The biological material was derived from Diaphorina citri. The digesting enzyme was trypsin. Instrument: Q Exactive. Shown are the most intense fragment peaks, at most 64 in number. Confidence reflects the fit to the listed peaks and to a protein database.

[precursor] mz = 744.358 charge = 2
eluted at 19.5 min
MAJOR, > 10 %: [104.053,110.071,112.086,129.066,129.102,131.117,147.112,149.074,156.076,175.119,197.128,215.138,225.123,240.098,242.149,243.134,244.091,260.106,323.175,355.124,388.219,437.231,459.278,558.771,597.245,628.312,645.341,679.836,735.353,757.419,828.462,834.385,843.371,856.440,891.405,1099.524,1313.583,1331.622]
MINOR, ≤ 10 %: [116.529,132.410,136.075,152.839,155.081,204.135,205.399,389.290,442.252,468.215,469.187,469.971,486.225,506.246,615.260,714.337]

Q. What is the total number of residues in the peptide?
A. Residue count: 12.

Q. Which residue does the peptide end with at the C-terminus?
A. It is arginine (R).

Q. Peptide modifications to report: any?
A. Modifications to report: none.

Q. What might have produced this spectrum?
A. ELENELDGEQRR, probability 99%

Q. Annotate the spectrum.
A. 175.119 (y1) | 459.278 (y3) | 645.341 (y5) | 437.231 (y7++) | 558.771 (y9++) | 679.836 (y11++) | 243.134 (b2) | 615.260 (b5) | 843.371 (b7) | 1313.583 (b11) | 442.252 (y3-NH3) | 628.312 (y5-NH3) | 225.123 (b2-H2O) | 469.187 (b4-NH3) | 597.245 (b5-H2O) | 215.138 (a2) | 735.353 (p-H2O++) | 244.091 (internal-EN) | 112.086 (imm R-NH3)

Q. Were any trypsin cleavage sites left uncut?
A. 1 missed, following R11.